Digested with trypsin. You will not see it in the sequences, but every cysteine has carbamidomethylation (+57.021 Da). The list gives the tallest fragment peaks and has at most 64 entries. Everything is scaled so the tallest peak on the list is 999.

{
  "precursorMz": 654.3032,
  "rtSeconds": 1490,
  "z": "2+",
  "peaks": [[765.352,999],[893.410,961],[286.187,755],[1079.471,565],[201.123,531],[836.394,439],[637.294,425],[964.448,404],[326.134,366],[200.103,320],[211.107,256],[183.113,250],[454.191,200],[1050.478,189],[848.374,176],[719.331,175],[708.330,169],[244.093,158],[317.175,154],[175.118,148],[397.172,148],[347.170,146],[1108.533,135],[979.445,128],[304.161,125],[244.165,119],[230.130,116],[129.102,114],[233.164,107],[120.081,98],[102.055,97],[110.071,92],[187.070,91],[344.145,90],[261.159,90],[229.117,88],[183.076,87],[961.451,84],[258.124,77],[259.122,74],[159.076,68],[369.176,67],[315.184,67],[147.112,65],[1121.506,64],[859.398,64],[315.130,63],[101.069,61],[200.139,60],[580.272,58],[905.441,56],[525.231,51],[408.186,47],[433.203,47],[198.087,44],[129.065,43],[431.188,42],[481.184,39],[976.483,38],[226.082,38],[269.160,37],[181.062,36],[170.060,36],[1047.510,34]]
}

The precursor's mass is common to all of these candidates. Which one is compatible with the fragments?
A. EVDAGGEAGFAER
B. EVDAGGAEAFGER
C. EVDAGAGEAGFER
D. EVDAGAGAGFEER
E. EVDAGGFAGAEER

It's D: EVDAGAGAGFEER.

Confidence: 90%
Marked peaks:
ion	m/z
y(7)	765.352
y(9)	893.410
y(11)	1079.471
a(2)	201.123
y(8)	836.394
y(5)	637.294
y(10)	964.448
b(3)-H2O	326.134
internal AGA	200.103
b(2)-H2O	211.107
b(5)-H2O	454.191
y(6)	708.330
internal DAG	244.093
y(1)	175.118
b(4)-H2O	397.172
y(2)	304.161
F immonium	120.081
a(1)	102.055
internal DA	187.070
b(3)	344.145
b(2)	229.117
internal DA-CO	159.076
internal DAGA	315.130
internal AG-CO	101.069
y(4)	580.272
b(6)-H2O	525.231
y(3)	433.203
internal AG	129.065